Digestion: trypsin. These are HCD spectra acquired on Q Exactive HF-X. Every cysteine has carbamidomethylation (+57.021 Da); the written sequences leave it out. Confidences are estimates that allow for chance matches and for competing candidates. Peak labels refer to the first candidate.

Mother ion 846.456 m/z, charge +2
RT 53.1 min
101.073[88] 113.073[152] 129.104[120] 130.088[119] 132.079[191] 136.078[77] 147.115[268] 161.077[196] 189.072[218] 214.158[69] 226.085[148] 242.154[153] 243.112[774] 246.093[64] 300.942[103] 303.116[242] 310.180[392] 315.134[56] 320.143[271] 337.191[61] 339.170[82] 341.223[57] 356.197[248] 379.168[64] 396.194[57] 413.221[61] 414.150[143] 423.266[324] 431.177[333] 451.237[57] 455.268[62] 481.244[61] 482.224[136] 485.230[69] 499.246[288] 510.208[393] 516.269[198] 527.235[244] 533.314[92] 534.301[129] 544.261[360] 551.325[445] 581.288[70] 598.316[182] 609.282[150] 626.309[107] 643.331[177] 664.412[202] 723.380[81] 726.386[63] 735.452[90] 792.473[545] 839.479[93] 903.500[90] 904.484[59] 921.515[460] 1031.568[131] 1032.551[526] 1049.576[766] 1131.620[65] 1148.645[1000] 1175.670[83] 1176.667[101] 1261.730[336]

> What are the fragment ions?
y1 +K: 147.115
y2 +Y: 310.180
y3 +L: 423.266
y4 +Q: 551.325
y5 +I: 664.412
y6 +A: 735.452
y7 +G: 792.473
y8 +E: 921.515
y9 +Q: 1049.576
y10 +V: 1148.645
y11 +L: 1261.730
b2 +GM: 189.072
b3 +N: 303.116
b4 +Q: 431.177
b5 +L: 544.261
b6 +V: 643.331
y1-H2O: 129.104
y1-NH3: 130.088
y4-H2O: 533.314
y4-NH3: 534.301
y8-H2O: 903.500
y8-NH3: 904.484
y9-H2O: 1031.568
y9-NH3: 1032.551
y10-NH3: 1131.620
b4-NH3: 414.150
b5-NH3: 527.235
b6-NH3: 626.309
a2: 161.077
a5: 516.269
internal QL-CO: 214.158
internal QL: 242.154
internal NQ: 243.112
internal MN: 246.093
internal QEG: 315.134
internal QLV: 341.223
internal NQL: 356.197
internal NQLV: 455.268
immonium Q: 101.073
immonium Y: 136.078

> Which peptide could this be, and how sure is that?
GMNQLVQEGAIQLYK - 0.99

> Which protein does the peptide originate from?
Peptide chain release factor 3 (prfC, A0AAW9K0V8, Carnobacterium maltaromaticum), residues 416 to 430.

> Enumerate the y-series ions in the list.
y1, y2, y3, y4, y5, y6, y7, y8, y9, y10 and y11.

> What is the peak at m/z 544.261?
What appears at m/z 544.261 is b5, namely the first 5 residues (GMNQL), charge 1+.

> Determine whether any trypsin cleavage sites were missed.
Missed cleavages: none.